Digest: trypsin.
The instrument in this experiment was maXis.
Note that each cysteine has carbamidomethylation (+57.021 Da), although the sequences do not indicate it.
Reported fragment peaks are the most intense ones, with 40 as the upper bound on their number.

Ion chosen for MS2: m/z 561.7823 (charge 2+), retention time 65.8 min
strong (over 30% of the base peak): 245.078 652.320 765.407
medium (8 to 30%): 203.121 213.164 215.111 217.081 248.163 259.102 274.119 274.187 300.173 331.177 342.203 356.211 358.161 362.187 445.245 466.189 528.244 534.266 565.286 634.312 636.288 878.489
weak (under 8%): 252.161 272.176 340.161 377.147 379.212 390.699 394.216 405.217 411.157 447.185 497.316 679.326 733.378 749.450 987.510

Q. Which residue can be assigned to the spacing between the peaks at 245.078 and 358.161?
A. A residue mass of 113.084, that of leucine or isoleucine (L/I), matches the observed gap of 113.083.

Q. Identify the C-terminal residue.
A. R, that is, arginine.

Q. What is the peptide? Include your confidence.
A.
1) DELLSWFGR (prob. 99%)

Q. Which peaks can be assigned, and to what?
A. {"652.320": "y5", "765.407": "y6", "245.078": "b2", "878.489": "y7", "565.286": "y4", "217.081": "a2", "634.312": "y5-18", "358.161": "b3", "274.119": "int SW", "362.187": "y3-17", "215.111": "y2-17", "379.212": "y3"}

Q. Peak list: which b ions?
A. b2 and b3.

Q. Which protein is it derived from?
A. (thale cress) hypothetical protein (AT9943_LOCUS17649, A0A7G2F699), residues 4174 to 4182; number of other genes with the same peptide: 10.

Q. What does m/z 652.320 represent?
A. The ion at m/z 652.320 is y5, corresponding to the last 5 residues (SWFGR), charge 1+.